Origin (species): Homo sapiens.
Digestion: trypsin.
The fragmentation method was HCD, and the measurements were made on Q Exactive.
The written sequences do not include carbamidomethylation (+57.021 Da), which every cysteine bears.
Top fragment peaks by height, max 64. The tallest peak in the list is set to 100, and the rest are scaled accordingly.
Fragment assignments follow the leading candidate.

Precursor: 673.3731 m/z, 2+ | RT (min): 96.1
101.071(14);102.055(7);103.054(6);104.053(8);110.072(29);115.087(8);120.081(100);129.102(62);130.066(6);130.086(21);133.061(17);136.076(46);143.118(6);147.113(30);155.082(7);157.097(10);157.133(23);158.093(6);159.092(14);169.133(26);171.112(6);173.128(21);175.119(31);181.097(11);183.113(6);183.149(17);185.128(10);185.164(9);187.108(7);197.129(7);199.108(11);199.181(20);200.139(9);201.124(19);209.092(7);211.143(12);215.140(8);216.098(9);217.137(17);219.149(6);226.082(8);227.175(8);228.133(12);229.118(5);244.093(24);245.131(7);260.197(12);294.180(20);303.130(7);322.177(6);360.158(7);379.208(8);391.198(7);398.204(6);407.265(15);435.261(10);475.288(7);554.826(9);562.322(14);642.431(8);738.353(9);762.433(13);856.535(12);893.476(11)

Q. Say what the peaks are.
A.
ion	m/z
a1	102.06
imm(M)	104.05
y1-18	129.10
y1-17	130.09
y1	147.11
a2	199.11
b2-18	209.09
y2	260.20
b3-18	322.18
b4-18	435.26
y4	475.29
y5	562.32
y7	762.43
y8	893.48

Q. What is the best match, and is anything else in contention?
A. EPLLMSISTNLK
Estimated confidence: very strong

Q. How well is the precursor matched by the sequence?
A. The calculated m/z comes out at 673.3734, for an error of -0.5 ppm.

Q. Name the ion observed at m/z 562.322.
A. The ion observed at m/z 562.322 is y5. It represents the last 5 residues (STNLK), charge 1+.

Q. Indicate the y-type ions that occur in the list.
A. y1, y2, y4, y5, y7 and y8.